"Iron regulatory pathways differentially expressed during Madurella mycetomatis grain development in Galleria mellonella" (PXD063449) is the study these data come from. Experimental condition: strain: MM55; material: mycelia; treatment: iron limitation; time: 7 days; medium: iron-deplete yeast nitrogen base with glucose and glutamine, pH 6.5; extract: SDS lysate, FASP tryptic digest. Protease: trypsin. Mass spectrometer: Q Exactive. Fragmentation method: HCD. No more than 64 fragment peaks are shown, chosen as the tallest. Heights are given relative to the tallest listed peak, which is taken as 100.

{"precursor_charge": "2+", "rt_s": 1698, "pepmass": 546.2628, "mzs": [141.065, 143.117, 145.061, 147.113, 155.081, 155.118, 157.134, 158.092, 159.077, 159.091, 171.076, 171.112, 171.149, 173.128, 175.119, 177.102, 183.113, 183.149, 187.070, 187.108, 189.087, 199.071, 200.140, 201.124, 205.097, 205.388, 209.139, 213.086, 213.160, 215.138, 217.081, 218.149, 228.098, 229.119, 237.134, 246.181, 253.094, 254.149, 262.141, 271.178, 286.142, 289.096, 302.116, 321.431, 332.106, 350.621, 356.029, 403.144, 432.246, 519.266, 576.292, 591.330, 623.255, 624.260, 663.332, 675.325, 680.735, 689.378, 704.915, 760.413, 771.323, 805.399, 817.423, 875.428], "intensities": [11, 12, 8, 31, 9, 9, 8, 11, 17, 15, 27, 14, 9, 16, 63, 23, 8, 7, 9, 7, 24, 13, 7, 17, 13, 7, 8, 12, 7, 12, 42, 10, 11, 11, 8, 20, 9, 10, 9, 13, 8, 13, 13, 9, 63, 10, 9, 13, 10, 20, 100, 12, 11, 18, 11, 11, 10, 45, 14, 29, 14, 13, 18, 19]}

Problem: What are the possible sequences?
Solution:
  TDDAIGAC(cam)LR 0.99

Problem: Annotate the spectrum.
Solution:
576.292 → y5
332.106 → b3
175.119 → y1
689.378 → y6
217.081 → b2
760.413 → y7
189.087 → a2
519.266 → y4
875.428 → y8
159.077 → int DA-CO
171.112 → int IG
403.144 → b4
271.178 → y2-NH3
289.096 → int GAC(cam)
199.071 → b2-H2O
143.117 → int IG-CO
158.092 → y1-NH3
187.070 → int DA

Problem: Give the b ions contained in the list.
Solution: b2, b3 and b4.

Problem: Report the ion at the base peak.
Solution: You are looking at y5 at m/z 576.292, which corresponds to the last 5 residues (GACLR), charge 1+.